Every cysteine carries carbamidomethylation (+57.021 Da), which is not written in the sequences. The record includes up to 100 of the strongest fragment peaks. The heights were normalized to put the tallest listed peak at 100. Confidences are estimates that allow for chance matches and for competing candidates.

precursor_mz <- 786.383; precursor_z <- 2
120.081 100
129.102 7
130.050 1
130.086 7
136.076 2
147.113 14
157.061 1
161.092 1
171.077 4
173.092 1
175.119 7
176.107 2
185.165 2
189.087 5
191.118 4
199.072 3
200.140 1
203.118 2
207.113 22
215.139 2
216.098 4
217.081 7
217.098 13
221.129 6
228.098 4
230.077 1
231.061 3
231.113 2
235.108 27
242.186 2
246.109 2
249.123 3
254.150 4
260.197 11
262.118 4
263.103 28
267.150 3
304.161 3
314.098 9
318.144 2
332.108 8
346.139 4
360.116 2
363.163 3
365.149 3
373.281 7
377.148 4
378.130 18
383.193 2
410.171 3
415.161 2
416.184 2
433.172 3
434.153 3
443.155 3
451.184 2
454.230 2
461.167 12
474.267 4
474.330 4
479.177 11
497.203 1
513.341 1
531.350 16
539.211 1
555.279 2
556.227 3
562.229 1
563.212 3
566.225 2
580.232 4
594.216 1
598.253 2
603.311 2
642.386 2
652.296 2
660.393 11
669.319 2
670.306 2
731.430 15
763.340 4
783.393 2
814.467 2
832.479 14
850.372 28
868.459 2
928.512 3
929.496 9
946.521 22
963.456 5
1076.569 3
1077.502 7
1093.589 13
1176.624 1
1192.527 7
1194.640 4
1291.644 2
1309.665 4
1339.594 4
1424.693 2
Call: FDDTFNTAEGTLLK (prob. 0.99)
Modified residues: none | Monoisotopic mass: 1570.7515 Da | Intensity explained: 68% | Backbone bonds with an ion: 13 of 13 | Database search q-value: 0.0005 | Precursor neutral mass: 1570.751 Da
Matched peaks:
- 120.081: immonium F
- 129.102: y1-18
- 130.086: y1-17
- 147.113: y1
- 173.092: internal TA
- 189.087: internal DT-28
- 199.072: internal DT-18
- 215.139: internal TL
- 216.098: internal NT
- 217.081: internal DT
- 221.129: internal TF-28
- 231.061: internal DD
- 231.113: internal TF-18
- 235.108: a2
- 242.186: y2-18
- 249.123: internal TF
- 260.197: y2
- 262.118: internal FN
- 263.103: b2
- 314.098: internal DDT-18
- 332.108: internal DDT
- 360.116: b3-18
- 373.281: y3
- 378.130: b3
- 451.184: a4
- 461.167: b4-18
- 474.330: y4
- 479.177: b4
- 513.341: y5-18
- 531.350: y5
- 642.386: y6-18
- 660.393: y6
- 731.430: y7
- 814.467: y8-18
- 832.479: y8
- 928.512: y9-18
- 929.496: y9-17
- 946.521: y9
- 1076.569: y10-17
- 1093.589: y10
- 1176.624: y11-18
- 1194.640: y11
- 1291.644: y12-18
- 1309.665: y12
- 1424.693: y13

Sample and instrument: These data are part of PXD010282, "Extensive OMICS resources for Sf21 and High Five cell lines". Species in the dataset: Spodoptera frugiperda and Trichoplusia ni. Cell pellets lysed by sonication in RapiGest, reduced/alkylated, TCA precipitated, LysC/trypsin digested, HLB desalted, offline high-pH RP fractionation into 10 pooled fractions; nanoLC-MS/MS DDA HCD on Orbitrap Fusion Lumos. The sample: strain: Sf21; material: cells; extract: tryptic peptides, high pH reversed-phase prefractionated; method: MaxQuant Andromeda peak list, HCD FTMS. Digestion enzyme: trypsin. Multiply charged fragments may be listed at their singly charged m/z, since the data were charge-deconvoluted.